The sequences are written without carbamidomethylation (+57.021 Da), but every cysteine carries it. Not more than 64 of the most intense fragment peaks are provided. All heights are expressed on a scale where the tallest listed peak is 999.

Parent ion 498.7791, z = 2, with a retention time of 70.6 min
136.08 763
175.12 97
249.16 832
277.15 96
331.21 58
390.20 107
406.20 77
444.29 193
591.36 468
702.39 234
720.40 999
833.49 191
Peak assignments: {"y6": 720.40, "a2": 249.16, "Y immonium": 136.08, "y5": 591.36, "y6-H2O": 702.39, "y4": 444.29, "y7": 833.49, "internal LEF": 390.20, "y1": 175.12, "b2": 277.15, "b3": 406.20, "y3": 331.21}
Best candidate: YLEFLVGR
Certainty: secure
Mods: none; Elemental formula: C48H73N11O12; Monoisotopic mass: 995.5440 Da; Precursor error: -0.4 ppm; Share of listed intensity explained: 100%; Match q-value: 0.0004; Protein: Obscurin (Obscn, A2AAJ9); Species: Mus musculus; Stretches of unproven order: V6-G7

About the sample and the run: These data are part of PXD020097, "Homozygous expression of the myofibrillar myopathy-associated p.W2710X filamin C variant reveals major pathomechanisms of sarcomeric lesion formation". In terms of species, the sample is from Mus musculus. Conditions of this sample: material: soleus muscle fiber sarcoplasm, laser-microdissected; extract: tryptic digest. The digest was prepared with trypsin. Data acquired on Q Exactive.